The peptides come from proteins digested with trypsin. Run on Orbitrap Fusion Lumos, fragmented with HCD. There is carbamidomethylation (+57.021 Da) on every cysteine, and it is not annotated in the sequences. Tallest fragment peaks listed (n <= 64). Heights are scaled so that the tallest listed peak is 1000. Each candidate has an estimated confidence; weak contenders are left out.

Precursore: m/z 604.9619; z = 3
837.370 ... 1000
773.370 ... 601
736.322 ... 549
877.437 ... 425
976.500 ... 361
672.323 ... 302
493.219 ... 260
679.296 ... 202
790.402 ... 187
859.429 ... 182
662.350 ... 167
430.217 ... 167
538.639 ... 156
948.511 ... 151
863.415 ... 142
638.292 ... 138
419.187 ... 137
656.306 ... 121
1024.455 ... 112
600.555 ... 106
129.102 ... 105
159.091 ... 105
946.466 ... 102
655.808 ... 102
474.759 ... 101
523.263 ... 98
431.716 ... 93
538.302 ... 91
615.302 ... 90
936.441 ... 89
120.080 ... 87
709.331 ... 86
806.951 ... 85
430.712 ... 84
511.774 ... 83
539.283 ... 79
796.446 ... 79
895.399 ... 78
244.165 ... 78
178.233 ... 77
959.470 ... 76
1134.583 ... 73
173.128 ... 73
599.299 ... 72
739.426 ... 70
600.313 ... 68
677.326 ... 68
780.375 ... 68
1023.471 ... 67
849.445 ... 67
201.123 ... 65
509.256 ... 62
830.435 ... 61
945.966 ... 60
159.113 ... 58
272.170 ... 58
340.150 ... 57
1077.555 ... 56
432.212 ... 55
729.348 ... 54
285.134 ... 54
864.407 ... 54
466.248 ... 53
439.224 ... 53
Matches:
1. INRFMQSVTGWNM(ox)GR (firm, 99%)
Modified residues: oxidation on M13
Formula: C77H121N25O22S2
Calculated mass: 1811.8559 Da
Intensity explained: 67%
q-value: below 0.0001
Residues whose order the peaks leave open: I1-M5, N12-R15
Fragment assignments: 120.080 = imm. F | 159.091 = imm. W | 173.128 = internal VT-CO | 201.123 = internal VT | 340.150 = y5++ | 419.187 = y7++ | 430.217 = b7-H2O++ | 430.712 = b7-NH3++ | 439.224 = b7++ | 493.219 = y4 | 539.283 = b9++ | 615.302 = y5-CH4SO | 662.350 = b5 | 672.323 = y6-CH4SO | 679.296 = y5 | 709.331 = b12-NH3++ | 736.322 = y6 | 773.370 = b6-NH3 | 790.402 = b6 | 837.370 = y7 | 849.445 = a7 | 859.429 = b7-H2O | 877.437 = b7 | 936.441 = y8 | 948.511 = a8 | 959.470 = b8-NH3 | 976.500 = b8 | 1023.471 = y9 | 1077.555 = b9 | 1134.583 = b10